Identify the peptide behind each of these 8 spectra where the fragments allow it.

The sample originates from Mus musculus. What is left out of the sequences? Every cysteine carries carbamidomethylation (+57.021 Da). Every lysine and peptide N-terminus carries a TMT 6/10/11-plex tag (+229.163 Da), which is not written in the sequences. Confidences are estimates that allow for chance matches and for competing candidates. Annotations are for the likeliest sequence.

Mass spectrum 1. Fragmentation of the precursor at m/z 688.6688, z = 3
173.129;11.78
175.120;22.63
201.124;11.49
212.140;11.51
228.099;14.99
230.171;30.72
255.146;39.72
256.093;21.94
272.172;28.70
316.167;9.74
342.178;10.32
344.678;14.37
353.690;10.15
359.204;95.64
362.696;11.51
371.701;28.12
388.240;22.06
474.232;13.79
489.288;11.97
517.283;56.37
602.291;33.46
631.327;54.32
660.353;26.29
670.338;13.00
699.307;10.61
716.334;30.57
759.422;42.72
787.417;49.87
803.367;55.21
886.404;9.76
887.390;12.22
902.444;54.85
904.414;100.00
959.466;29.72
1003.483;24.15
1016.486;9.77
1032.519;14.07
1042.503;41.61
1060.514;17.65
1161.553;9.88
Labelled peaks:
173.13: internal-TV-CO
175.12: y1
201.12: internal-TV
230.17: cleaved tag
255.15: y2-NH3
272.17: y2
342.18: y3-NH3
359.20: y3
388.24: b2
474.23: y4
489.29: a3
517.28: b3
602.29: y6
631.33: b4
670.34: b5-H2O
699.31: y7-NH3
716.33: y7
759.42: a6
787.42: b6
803.37: y8
886.40: y9-H2O
887.39: y9-NH3
902.44: b7
904.41: y9
959.47: b8
1003.48: y10
1032.52: a9
1042.50: b9-H2O
1060.51: b9
1161.55: y12
Peptide candidates: {"GTENGVN(deam)GTVTSNGADSPR selected as M+1": 0.99}
Theoretical neutral mass: 2061.9766 Da | Share of listed intensity explained: 86%

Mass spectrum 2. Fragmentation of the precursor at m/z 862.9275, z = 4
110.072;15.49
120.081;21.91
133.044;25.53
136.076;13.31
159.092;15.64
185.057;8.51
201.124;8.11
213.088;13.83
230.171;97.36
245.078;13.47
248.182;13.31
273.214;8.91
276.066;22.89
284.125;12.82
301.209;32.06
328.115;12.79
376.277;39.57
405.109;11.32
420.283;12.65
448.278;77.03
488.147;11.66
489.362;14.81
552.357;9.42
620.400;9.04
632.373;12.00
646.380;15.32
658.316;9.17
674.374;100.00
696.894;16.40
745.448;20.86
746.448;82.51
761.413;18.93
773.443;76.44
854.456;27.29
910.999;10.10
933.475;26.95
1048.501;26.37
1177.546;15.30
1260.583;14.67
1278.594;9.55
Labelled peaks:
120.08: immonium F
133.04: immonium C(cam)
159.09: immonium W
230.17: cleaved tag
245.08: internal-N(deam)E
273.21: a1
276.07: internal-CN(deam)
301.21: b1
376.28: y1
405.11: internal-CN(deam)E
420.28: a2
448.28: b2
489.36: y2
552.36: y5++
632.37: y6++
646.38: a4
674.37: b4
696.89: y7++
745.45: a5
746.45: y4
761.41: y8++
773.44: b5
854.46: y9++
911.00: y10++
933.48: b6
1048.50: b7
1177.55: b8
1260.58: b9-H2O
1278.59: b9
Peptide candidates: {"AFPEVCN(deam)ETMM(ox)ALWEECKPCLK selected as M+1": 0.55, "AFPEVCN(deam)ETM(ox)MALWEECKPCLK selected as M+1": 0.45}
Localization is not certain.

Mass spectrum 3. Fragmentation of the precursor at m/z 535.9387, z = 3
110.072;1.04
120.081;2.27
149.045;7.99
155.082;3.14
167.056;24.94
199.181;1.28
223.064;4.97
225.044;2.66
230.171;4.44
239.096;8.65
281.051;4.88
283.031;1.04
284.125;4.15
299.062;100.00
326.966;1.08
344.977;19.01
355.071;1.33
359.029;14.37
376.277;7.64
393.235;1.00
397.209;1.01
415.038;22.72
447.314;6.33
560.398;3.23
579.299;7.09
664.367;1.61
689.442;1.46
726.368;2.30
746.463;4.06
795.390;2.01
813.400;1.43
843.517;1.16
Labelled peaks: -
Peptide candidates: no confident match

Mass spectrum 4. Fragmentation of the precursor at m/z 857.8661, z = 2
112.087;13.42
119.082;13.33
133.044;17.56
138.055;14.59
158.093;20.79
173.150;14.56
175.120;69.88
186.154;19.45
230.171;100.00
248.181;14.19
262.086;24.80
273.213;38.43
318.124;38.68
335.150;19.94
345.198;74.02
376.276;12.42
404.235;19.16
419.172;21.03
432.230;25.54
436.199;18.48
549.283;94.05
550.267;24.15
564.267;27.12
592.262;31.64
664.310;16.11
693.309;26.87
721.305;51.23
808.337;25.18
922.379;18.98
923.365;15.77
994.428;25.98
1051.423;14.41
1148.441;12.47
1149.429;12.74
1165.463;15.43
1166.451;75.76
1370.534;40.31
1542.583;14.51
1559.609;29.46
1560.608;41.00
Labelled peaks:
112.09: immonium R-NH3
133.04: immonium C(cam)
158.09: y1-NH3
175.12: y1
230.17: cleaved tag
262.09: internal-TC
318.12: y2-NH3
335.15: y2
345.20: b1
404.24: a2
419.17: y3-NH3
432.23: b2
436.20: y3
549.28: y4
564.27: a3
592.26: b3
664.31: y5
693.31: a4
721.31: b4
808.34: b5
922.38: b6
994.43: y8
1051.42: b7
1148.44: b8-H2O
1149.43: b8-NH3
1166.45: b8
1370.53: y11
Peptide candidates: {"DSCESNQ(deam)N(deam)ITCR": 0.80, "DSCESN(deam)QN(deam)ITCR": 0.20}
Localization is not certain.

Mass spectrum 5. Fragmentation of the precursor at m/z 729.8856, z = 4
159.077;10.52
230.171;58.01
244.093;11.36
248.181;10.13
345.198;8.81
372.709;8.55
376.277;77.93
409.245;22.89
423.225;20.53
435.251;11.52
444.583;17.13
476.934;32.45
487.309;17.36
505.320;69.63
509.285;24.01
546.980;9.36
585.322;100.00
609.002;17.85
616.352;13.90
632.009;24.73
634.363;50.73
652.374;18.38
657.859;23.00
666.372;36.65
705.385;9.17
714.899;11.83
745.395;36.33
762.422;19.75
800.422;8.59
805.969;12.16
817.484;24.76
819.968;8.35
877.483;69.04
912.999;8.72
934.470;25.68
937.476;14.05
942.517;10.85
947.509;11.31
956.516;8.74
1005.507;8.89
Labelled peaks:
159.08: internal-GT
230.17: cleaved tag
244.09: internal-DQ
345.20: b1
372.71: y4-H2O++
376.28: y1
409.25: b3++
423.23: internal-PPLN(deam)
444.58: b8+++
476.93: b9+++
487.31: y2-H2O
505.32: y2
509.29: b10+++
546.98: b11+++
585.32: b12+++
609.00: b13+++
616.35: y3-H2O
634.36: y3
657.86: b8-NH3++
666.37: b8++
714.90: b9++
745.40: y4-NH3
762.42: y4
817.48: b3
819.97: b11++
877.48: b12++
913.00: b13++
934.47: y6
947.51: b14-H2O++
956.52: b14++
1005.51: y7
Peptide candidates: {"DKN(deam)GTRAEPPLN(deam)ASAGDQEEK": 0.90}
Theoretical neutral mass: 2915.5081 Da | Share of listed intensity explained: 88%

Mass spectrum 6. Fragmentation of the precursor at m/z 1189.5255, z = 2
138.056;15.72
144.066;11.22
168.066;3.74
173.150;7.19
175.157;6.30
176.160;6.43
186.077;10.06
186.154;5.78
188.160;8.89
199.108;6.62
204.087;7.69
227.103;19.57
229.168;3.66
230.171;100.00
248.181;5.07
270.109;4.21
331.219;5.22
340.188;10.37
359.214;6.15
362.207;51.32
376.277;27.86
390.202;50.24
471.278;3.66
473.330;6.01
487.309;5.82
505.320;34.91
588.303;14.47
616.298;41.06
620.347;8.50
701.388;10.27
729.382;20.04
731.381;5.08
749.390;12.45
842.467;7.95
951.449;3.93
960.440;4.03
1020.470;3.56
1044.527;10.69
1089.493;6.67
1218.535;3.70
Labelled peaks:
199.11: internal-PE-CO
227.10: internal-PE
230.17: cleaved tag
340.19: internal-PEI
362.21: a1
376.28: y1
390.20: b1
487.31: y2-H2O
505.32: y2
588.30: a3
616.30: b3
620.35: y3
701.39: a4
729.38: b4
731.38: y4-H2O
749.39: y4
842.47: b5
951.45: y6
1020.47: y7-H3PO4
1044.53: b7
Peptide candidates: {"CPEILSDESS(ph)SDEDEK": 0.60, "CPEILSDES(ph)SSDEDEK": 0.30, "CPEILSDESSS(ph)DEDEK": 0.05}
Localization is not certain.

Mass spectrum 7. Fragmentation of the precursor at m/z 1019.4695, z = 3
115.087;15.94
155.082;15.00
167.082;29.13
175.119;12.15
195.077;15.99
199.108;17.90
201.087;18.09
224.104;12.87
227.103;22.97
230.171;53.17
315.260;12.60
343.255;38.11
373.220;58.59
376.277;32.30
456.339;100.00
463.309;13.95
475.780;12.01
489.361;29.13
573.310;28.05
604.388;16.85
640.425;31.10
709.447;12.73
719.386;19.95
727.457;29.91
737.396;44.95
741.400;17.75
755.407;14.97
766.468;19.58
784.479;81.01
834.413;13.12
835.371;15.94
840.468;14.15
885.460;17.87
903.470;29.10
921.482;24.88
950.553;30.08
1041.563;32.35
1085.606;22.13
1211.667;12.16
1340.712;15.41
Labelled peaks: -
Peptide candidates: unidentified

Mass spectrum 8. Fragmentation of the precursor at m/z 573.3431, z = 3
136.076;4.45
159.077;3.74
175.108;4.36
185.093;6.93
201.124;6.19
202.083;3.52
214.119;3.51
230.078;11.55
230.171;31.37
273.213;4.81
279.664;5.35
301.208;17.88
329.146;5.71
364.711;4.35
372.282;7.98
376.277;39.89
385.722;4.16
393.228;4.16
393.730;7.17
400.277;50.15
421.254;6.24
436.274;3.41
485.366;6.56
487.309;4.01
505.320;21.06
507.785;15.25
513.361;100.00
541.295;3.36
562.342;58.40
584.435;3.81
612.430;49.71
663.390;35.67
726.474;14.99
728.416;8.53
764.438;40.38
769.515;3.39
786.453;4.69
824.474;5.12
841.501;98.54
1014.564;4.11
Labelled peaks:
159.08: internal-TG
202.08: internal-NN(deam)-CO
214.12: internal-VN
230.08: internal-NN(deam)
230.17: cleaved tag
273.21: a1
301.21: b1
329.15: internal-VNN(deam)
372.28: a2
376.28: y1
400.28: b2
485.37: a3
487.31: y2-H2O
505.32: y2
513.36: b3
562.34: y3
584.44: a4
612.43: b4
663.39: y4
726.47: b5
764.44: y5
824.47: b6-NH3
841.50: b6
Peptide candidates: {"AVLVNN(deam)ITTGEK": 0.98}
Theoretical neutral mass: 1717.0027 Da | Share of listed intensity explained: 87%